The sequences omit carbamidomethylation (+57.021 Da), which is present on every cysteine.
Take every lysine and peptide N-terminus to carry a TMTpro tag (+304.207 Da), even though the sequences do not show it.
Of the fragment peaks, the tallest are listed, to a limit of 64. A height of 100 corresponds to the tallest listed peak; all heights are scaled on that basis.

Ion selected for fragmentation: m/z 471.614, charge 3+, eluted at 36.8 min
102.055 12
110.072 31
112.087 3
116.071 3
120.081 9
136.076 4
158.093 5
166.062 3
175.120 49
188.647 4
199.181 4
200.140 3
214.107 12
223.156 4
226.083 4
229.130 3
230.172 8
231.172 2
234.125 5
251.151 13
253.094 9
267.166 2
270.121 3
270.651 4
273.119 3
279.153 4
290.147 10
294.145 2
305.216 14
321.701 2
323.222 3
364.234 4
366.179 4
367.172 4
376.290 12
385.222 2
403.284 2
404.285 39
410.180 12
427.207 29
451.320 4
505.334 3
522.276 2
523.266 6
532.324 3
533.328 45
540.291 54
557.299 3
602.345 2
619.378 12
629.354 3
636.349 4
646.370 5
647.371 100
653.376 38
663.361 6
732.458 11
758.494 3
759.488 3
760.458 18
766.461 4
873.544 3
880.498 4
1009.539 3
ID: VENILLHDR - 99%
Mods: only the fixed ones
Formula: C56[13C]7H106N16[15N]2O18
Calculated mass: 1411.8108 Da
Intensity explained: 84%
Cleavages seen: 8 of 8
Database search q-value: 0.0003
From protein: AP2-associated protein kinase 1 (Aak1, Q3UHJ0)
Residues: 179-187
Neutral mass: 1411.820 Da
Assigned peaks: imm. E = 102.06, imm. H = 110.07, imm. R-NH3 = 112.09, y_1-NH3 = 158.09, y_1 = 175.12, y_3++ = 214.11, internal-LH-CO = 223.16, internal-LH = 251.15, internal-HD = 253.09, y_4++ = 270.65, y_2-NH3 = 273.12, y_2 = 290.15, tag ion = 305.22, internal-LLH = 364.23, internal-LHD = 366.18, a_1 = 376.29, b_1 = 404.29, y_3-NH3 = 410.18, y_3 = 427.21, a_2 = 505.33, y_4-H2O = 522.28, y_4-NH3 = 523.27, b_2 = 533.33, y_4 = 540.29, a_3 = 619.38, b_3-H2O = 629.35, y_5-NH3 = 636.35, b_3 = 647.37, y_5 = 653.38, a_4 = 732.46, b_4 = 760.46, y_6 = 766.46, b_5 = 873.54, y_7 = 880.50, y_8 = 1009.54

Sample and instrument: Organism of origin: Mus musculus. Sample conditions: material: medial prefrontal cortex. The protease here was trypsin. Instrument: Orbitrap Fusion Lumos.